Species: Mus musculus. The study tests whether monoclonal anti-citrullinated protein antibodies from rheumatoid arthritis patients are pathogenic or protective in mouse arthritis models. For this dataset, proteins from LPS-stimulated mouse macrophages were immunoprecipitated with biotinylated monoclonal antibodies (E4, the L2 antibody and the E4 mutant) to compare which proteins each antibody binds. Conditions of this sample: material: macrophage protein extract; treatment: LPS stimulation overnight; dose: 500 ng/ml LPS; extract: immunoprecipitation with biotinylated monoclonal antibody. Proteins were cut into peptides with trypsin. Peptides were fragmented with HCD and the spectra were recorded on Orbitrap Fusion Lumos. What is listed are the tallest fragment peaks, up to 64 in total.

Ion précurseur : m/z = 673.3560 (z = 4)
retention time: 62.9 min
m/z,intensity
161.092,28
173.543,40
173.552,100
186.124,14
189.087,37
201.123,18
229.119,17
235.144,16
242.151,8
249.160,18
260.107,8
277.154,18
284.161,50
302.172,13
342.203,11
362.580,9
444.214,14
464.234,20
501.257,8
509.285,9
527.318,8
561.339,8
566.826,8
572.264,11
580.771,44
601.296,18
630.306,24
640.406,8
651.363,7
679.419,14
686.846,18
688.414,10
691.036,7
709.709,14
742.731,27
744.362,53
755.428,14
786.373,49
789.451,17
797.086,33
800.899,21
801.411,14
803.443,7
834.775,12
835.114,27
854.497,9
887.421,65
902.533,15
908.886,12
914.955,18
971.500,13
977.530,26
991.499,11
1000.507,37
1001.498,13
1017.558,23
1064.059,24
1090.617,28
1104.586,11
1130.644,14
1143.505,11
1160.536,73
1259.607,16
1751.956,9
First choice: STIYVGKLDIIDLVC[Carbamidomethyl]LTGQHSTEK 99%
Formula: C118H196N30O39S
Calculated mass: 2689.3997 Da
Mass error: -1.8 ppm
Bonds covered: 17 of 23
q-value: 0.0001
Protein match: Signal-transducing adaptor protein 1 (Stap1, Q9JM90)
Neutral mass: 2689.395 Da
Marked peaks:
161.092	a2
186.124	int. GK
189.087	b2
201.123	int. LD-CO
229.119	int. LD
249.160	int. IY-CO
260.107	int. VC[Carbamidomethyl]
277.154	int. IY
284.161	b3-H2O
302.172	b3
342.203	int. LDI
444.214	y8^2
464.234	y4
572.264	y10-NH3^2
580.771	y10^2
601.296	y5
630.306	y11^2
686.846	y12^2
709.709	y19^3
742.731	y20^3
744.362	y13^2
786.373	y7
797.086	y21^3
800.899	y14^2
834.775	y22^3
835.114	y22^3 13C
887.421	y8
914.955	y16^2
971.500	y17^2
977.530	b9
1000.507	y9
1064.059	y19^2
1090.617	b10
1104.586	y20-H2O^2
1143.505	y10-NH3
1160.536	y10
1259.607	y11